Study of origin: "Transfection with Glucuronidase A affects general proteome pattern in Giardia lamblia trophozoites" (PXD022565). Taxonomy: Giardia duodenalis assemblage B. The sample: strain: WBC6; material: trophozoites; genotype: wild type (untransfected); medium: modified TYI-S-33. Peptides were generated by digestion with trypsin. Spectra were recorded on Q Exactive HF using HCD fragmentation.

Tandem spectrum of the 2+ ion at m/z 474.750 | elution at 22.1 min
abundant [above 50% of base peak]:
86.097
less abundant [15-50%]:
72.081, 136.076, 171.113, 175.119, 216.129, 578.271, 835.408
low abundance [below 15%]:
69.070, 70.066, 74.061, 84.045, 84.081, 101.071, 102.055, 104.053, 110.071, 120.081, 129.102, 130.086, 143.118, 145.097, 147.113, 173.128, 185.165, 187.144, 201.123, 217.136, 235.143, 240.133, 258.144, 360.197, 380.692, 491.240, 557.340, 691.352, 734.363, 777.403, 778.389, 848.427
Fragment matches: 86.097: imm L/I, 104.053: imm M, 143.118: a2+, 171.113: b2+, 173.128: internal-SL-CO, 175.119: y1+, 201.123: internal-SL, 240.133: b3-H2O+, 258.144: b3+, 360.197: y3+, 380.692: y7-H2O++, 491.240: y4+, 578.271: y5+, 691.352: y6+, 778.389: y7+, 835.408: y8+
Matches:
1) IGSLSMANR	0.99
Elemental formula: C38H69N13O13S; Intensity explained: 57%; Bond coverage: 7 of 8; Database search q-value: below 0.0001; Source protein: Peptidyl-prolyl cis-trans isomerase (QR46_2731, A0A132NT56); Organism: Giardia duodenalis; Observed mass: 947.485 Da